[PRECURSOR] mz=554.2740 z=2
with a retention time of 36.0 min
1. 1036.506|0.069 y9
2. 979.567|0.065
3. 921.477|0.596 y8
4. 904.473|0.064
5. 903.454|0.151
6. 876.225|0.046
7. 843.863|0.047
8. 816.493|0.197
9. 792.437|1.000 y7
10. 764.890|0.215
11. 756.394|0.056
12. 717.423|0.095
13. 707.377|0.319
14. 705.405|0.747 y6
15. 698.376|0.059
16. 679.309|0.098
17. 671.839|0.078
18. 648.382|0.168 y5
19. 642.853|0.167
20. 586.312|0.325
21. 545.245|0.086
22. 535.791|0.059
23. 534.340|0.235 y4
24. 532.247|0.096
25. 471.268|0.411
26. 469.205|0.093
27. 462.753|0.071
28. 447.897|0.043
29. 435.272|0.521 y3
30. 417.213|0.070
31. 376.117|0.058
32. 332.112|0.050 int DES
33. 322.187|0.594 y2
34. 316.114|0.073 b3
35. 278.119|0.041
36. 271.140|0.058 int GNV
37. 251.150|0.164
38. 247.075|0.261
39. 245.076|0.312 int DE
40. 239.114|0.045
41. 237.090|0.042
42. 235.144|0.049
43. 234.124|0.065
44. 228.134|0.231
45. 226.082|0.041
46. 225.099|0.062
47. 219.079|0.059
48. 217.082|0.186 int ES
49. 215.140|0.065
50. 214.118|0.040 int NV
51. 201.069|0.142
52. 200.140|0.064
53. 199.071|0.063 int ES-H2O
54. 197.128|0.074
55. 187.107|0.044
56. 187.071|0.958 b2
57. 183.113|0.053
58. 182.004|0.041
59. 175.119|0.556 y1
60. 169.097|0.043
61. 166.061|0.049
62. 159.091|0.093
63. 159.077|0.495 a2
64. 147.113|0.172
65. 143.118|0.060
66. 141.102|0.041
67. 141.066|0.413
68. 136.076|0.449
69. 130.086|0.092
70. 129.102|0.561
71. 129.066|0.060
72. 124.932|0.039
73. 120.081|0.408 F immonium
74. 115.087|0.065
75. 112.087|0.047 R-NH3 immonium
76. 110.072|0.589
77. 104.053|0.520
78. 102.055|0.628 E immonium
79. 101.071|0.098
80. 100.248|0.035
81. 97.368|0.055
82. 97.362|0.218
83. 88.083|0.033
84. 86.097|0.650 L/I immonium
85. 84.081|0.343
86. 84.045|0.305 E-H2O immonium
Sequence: ADESGNVIFR
ID confidence: 0.99
Other candidates: none found
Elemental formula: C47H74N14O17
Share of listed intensity explained: 51%
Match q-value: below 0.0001
Source protein: 3-oxoacid CoA-transferase, A subunit (Pden_4683, A1BB50)
Location: 163-172
Protein's organism: Paracoccus denitrificans

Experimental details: Derived from Paracoccus denitrificans SD1. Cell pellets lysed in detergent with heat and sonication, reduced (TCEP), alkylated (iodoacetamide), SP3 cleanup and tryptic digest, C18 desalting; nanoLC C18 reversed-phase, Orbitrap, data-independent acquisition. Sample details: material: cells. Digested with trypsin. Setup: Orbitrap Exploris 480, HCD.